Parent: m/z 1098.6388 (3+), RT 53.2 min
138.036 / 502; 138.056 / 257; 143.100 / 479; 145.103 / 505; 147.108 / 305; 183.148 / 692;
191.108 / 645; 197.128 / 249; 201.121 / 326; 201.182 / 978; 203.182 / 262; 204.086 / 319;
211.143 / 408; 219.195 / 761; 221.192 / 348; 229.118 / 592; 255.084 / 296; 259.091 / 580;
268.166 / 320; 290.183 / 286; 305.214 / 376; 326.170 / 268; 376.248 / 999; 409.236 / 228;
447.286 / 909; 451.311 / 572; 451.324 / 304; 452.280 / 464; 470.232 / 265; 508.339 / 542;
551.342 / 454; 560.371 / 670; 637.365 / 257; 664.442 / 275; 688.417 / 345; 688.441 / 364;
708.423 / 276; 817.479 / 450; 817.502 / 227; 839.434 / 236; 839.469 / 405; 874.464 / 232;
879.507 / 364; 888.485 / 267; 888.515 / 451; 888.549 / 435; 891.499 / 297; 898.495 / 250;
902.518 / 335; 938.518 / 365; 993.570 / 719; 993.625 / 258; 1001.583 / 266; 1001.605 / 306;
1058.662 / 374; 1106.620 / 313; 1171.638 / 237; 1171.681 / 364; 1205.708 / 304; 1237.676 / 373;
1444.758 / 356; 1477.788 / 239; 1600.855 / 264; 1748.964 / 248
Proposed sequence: (+304.21)-AALQEALSTPILPLDVLADRPPEQK(+304.21) (90%)
Modifications: an iTRAQ 8-plex tag on the N-terminus and an iTRAQ 8-plex tag on K25 | Calculated monoisotopic mass: 3292.8856 Da | Mass error: +2.7 ppm | Intensity explained: 25% | Bonds covered: 11 of 24 | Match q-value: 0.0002 | Precursor neutral mass: 3292.895 Da | Order not fixed by the main ion series: S8-L12, P13-R20, E23-Q24
Fragment ions:
  305.214 intact tag
  326.170 internal PLD
  376.248 b1
  447.286 b2
  451.324 y1
  560.371 b3
  688.441 b4
  708.423 y3
  817.479 b5
  888.515 b6
  891.499 y13(2+)
  902.518 y5
  1001.583 b7
  1171.681 b9-H2O

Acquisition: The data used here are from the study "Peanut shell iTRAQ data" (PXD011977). organism=Arachis hypogaea. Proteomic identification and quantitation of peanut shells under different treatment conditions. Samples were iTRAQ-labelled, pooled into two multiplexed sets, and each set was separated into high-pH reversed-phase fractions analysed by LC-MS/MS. Recorded for this sample: run type: fraction series; material: shell; extract: high-pH reversed-phase peptide fraction; itraq channels: mixed treatment conditions. Protein cleavage by trypsin. Tandem mass spectra were obtained on TripleTOF 5600.